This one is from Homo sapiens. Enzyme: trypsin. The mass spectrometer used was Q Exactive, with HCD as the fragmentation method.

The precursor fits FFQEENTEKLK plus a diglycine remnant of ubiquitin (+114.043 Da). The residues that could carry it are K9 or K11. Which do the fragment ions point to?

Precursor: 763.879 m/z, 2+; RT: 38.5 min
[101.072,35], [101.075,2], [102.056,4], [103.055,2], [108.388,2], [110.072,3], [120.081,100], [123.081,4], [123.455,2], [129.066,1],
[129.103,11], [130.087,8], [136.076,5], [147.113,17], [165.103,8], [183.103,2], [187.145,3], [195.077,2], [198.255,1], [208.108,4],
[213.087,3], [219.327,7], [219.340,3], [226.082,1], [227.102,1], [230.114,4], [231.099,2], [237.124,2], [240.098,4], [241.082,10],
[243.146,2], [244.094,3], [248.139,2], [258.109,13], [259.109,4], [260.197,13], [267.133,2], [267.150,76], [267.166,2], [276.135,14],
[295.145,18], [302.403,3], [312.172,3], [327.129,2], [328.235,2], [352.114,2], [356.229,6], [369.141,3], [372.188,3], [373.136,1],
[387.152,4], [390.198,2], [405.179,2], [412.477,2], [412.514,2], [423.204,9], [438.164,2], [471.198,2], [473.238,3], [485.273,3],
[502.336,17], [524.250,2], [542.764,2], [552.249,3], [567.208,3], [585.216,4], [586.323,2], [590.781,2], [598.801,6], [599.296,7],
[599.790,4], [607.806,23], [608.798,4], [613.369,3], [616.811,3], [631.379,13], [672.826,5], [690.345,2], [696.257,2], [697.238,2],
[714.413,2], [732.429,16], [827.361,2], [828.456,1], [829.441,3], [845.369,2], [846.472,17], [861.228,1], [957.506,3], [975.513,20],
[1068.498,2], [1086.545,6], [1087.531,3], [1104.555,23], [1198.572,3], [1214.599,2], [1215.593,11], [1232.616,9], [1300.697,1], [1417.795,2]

The ions y1 at 147.113 and y2 at 260.197 fit K9 and not K11. The modification is assigned to K9: FFQEENTEK(+114.04)LK.

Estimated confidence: confident
Labelled peaks:
y1: 147.113
y2: 260.197
y3: 502.336
y4: 631.379
y5: 732.429
y6: 846.472
y7: 975.513
y8: 1104.555
y9: 1232.616
y9^2: 616.811
y10^2: 690.345
b2: 295.145
b3: 423.204
b4: 552.249
y1-18: 129.103
y1-17: 130.087
y4-18: 613.369
y5-18: 714.413
y6-18: 828.456
y6-17: 829.441
y7-18: 957.506
y8-18: 1086.545
y8-17: 1087.531
y9-18: 1214.599
y9-17: 1215.593
y9-18^2: 607.806
a2: 267.150
a4: 524.250
internal-TE-18: 213.087
internal-EN-18: 226.082
internal-QE-28: 230.114
internal-TE: 231.099
internal-QE-18: 240.098
internal-EN: 244.094
internal-FQ-28: 248.139
internal-QE: 258.109
internal-FQ: 276.135
internal-K(+114.04)L-28: 328.235
internal-K(+114.04)L: 356.229
internal-QEE-18: 369.141
internal-EK(+114.04): 372.188
internal-EEN: 373.136
internal-QEE: 387.152
internal-FQE: 405.179
internal-TEK(+114.04): 473.238
internal-EK(+114.04)L: 485.273
internal-TEK(+114.04)L: 586.323
immonium Q: 101.072
immonium E: 102.056
immonium F: 120.081